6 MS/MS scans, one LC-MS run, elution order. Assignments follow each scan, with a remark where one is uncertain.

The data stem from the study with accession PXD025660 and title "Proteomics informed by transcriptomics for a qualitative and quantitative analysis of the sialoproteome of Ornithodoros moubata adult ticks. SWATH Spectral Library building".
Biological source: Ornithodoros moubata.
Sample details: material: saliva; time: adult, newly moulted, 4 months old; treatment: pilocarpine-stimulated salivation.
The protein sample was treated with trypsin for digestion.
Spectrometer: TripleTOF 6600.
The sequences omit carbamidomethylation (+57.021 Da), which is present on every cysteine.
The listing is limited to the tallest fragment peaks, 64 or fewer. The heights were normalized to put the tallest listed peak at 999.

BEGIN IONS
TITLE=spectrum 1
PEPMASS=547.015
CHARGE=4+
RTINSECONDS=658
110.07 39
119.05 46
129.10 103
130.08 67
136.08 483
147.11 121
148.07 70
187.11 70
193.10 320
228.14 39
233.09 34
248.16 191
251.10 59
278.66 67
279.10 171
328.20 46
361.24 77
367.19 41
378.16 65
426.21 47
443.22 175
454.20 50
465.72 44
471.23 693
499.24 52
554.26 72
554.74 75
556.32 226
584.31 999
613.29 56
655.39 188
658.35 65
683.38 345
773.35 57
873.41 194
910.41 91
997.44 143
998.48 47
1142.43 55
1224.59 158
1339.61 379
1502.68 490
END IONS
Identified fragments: 147.11 y1 +K, 248.16 y2 +T, 361.24 y3 +I, 658.35 y5 +CH, 773.35 y6 +D, 910.41 y7 +H, 997.44 y8 +S, 499.24 y8^2, 1224.59 y10 +VQ, 1339.61 y11 +D, 1502.68 y12 +Y, 471.23 b4, 584.31 b5 +L, 683.38 b6 +V, 129.10 y1-18, 130.08 y1-17, 554.26 y9-18^2, 554.74 y9-17^2, 454.20 b4-17, 556.32 a5, 655.39 a6, 228.14 int(VQ), 251.10 int(YD-28), 279.10 int(YD), 378.16 int(VYD), 110.07 imm(H), 136.08 imm(Y)
ID: QRGELVYDVQSHDCHITK - 0.99

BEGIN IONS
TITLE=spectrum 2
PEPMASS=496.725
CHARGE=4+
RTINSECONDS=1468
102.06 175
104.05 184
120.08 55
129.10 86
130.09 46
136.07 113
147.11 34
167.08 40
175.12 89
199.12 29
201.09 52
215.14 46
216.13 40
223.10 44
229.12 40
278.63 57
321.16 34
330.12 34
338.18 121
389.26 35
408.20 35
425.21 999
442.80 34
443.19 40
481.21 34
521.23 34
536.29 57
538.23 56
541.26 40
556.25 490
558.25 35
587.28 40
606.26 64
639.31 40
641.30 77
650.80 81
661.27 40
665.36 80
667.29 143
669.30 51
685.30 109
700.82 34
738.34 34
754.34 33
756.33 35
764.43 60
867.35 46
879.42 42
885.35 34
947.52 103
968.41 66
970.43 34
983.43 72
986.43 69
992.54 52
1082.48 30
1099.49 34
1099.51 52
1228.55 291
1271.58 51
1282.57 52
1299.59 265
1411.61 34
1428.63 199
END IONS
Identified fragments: 175.12 y1 +R, 338.18 y2 +Y, 425.21 y3 +S, 556.25 y4 +M, 278.63 y4^2, 685.30 y5 +E, 756.33 y6 +A, 661.27 b6, 885.35 b8 +SH, 443.19 b8^2, 986.43 b9 +T, 1099.51 b10 +L, 1228.55 b11 +E, 1299.59 b12 +A, 1428.63 b13 +E, 321.16 y2-17, 538.23 y4-18, 667.29 y5-18, 738.34 y6-18, 867.35 b8-18, 968.41 b9-18, 1082.48 b10-17, 541.26 b10-18^2, 606.26 b11-17^2, 1282.57 b12-17, 641.30 b12-18^2, 1411.61 b13-17, 1271.58 a12, 201.09 int(EA), 215.14 int(TL), 216.13 int(SK), 102.06 imm(E), 104.05 imm(M), 136.07 imm(Y)
ID: TSKNDDSHTLEAEMSYR - 0.99

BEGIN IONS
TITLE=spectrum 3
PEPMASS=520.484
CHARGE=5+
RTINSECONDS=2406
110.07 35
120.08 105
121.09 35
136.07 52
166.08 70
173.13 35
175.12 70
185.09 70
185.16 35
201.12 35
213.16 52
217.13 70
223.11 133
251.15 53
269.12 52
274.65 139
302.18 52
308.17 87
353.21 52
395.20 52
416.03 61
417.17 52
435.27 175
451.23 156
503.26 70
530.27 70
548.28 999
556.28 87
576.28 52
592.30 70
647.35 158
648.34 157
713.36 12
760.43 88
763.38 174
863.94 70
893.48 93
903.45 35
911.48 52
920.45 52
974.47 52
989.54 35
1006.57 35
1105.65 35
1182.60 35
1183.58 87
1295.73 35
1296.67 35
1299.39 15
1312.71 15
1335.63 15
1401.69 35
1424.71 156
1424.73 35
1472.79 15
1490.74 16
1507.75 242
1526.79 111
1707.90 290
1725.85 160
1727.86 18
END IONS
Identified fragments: 175.12 y1 +R, 451.23 y3 +FE, 548.28 y4 +P, 274.65 y4^2, 647.35 y5 +V, 760.43 y6 +L, 308.17 b3 +VHA, 903.45 b8, 974.47 b9 +A, 556.28 b10^2 +H, 1182.60 b11 +A, 648.34 b12^2 +I, 1424.71 b13 +E, 763.38 b14^2 +T, 1725.85 b16 +IS, 530.27 y4-18, 110.07 b2-18^2, 1507.75 b14-18, 1707.90 b16-18, 173.13 int(IS-28), 185.16 int(VL-28), 201.12 int(IS), 213.16 int(VL), 302.18 int(TIS), 120.08 imm(F)
ID: VHAHVLMDAHAIETISILVPFER - 0.99

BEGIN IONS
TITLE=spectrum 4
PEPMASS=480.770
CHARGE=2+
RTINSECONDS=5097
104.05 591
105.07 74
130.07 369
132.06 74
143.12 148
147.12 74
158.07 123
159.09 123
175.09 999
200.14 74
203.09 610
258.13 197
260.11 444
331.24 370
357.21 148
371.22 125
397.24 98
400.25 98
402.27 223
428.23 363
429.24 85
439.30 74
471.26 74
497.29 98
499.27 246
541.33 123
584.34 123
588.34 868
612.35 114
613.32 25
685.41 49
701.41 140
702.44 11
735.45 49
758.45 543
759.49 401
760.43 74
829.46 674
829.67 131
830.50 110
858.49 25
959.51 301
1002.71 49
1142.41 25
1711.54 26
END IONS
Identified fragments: 331.24 y3 +LAK, 402.27 y4 +A, 588.34 y5 +W, 701.41 y6 +I, 758.45 y7 +G, 829.46 y8 +A, 203.09 b2 +MA, 260.11 b3 +G, 371.22 y7-17^2, 175.09 a2, 428.23 int(AGIW), 104.05 imm(M), 159.09 imm(W), 429.24 int(AGIW) isotope
ID: MAGIWALAK - 0.99

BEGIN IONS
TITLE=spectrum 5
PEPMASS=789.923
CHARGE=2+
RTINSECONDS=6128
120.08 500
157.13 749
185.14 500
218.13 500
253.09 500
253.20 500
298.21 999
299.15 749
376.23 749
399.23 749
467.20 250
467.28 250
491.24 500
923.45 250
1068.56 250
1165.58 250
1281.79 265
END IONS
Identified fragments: 376.23 y4, 491.24 y5 +D, 298.21 b3 +ALL, 157.13 a2
ID: ALLDVFSLAGTDSAAK - 0.60

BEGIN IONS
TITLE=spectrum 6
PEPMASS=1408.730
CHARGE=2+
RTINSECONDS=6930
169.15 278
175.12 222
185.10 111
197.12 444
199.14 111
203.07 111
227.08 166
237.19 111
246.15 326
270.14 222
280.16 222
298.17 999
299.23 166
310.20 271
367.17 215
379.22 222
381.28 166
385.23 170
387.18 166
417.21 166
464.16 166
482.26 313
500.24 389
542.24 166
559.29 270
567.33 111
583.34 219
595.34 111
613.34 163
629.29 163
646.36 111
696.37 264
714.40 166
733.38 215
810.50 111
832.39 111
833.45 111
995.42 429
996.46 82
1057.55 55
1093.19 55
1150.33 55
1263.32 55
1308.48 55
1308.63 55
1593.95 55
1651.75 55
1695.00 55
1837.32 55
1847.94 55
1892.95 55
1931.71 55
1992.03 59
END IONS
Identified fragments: 175.12 y1 +R, 246.15 y2 +A, 559.29 y5 +PSE, 832.39 y8 +VSS, 1308.63 y12, 1992.03 y19, 996.46 y19^2, 310.20 b3 +VLP, 542.24 y5-17, 629.29 y6-17
ID: VLPVTSDLTPVTDAVAEIYVSSPSEAR - 0.60